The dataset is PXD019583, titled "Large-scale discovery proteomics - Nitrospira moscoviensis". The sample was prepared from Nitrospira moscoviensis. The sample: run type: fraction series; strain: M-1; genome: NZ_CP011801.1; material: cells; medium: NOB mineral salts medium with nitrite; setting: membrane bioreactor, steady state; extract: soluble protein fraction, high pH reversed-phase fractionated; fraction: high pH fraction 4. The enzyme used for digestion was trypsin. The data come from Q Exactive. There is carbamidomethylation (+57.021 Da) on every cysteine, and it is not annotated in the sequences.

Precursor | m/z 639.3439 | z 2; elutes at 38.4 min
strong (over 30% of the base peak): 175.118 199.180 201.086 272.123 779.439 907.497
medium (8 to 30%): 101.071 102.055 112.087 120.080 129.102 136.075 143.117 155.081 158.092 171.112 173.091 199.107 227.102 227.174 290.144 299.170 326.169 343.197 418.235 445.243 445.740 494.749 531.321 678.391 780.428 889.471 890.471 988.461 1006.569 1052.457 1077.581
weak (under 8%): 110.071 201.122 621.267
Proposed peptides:
* AEAVQTFLKDR, probability 0.99
PTMs: none; Chemical formula: C56H92N16O18; Calculated mass: 1276.6776 Da; Error: -3.4 ppm; Protein: Proteasome subunit alpha (prcA, A0A0K2GH61); Stretches of unproven order: A1-E2
Peak annotations: y1 175.12; b2 201.09; b3 272.12; y7 907.50; y6 779.44; a2 173.09; y7-NH3^2 445.74; y5 678.39; y7-NH3 890.47; y8 1006.57; internal AV-CO 143.12; immonium F 120.08; y7-H2O^2 445.24; y2 290.14; immonium Q 101.07; y1-NH3 158.09; internal AV 171.11; immonium E 102.06; y3 418.24; y4 531.32; internal AVQ 299.17; immonium R-NH3 112.09